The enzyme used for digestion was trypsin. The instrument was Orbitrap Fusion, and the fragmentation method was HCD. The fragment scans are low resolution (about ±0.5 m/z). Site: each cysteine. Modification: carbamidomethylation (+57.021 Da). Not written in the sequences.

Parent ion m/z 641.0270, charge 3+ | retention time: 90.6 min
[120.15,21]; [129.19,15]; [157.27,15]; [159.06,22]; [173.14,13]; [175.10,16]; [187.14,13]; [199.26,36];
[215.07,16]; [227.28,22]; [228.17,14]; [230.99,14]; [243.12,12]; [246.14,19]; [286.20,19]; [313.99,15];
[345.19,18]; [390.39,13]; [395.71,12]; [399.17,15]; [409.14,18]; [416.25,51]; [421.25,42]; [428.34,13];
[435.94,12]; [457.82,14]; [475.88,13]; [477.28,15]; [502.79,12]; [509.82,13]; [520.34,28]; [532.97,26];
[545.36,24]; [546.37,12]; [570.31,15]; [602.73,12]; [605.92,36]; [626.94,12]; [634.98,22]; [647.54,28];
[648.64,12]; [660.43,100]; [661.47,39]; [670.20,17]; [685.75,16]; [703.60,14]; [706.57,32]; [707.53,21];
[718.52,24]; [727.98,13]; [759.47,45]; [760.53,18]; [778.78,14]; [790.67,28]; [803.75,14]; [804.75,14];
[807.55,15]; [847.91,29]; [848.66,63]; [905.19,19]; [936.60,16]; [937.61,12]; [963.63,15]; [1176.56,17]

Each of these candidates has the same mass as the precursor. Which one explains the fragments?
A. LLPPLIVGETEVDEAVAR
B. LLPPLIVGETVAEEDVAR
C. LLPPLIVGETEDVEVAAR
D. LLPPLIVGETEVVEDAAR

Chosen: A (LLPPLIVGETEVDEAVAR). Matched b and y ions: 13 for A, 11 for B, 11 for C and 10 for D.

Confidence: near certain, 99%
Labelled peaks:
- y3^2+, 173.14
- y1, 175.10
- a2, 199.26
- b2, 227.28
- y2, 246.14
- y3, 345.19
- y4, 416.25
- b4, 421.25
- b9-H2O^2+, 457.82
- y5, 545.36
- y5 M+1, 546.37
- b6, 647.54
- b6 M+1, 648.64
- y6, 660.43
- y6 M+1, 661.47
- y7, 759.47
- y7 M+1, 760.53
- y16^2+, 847.91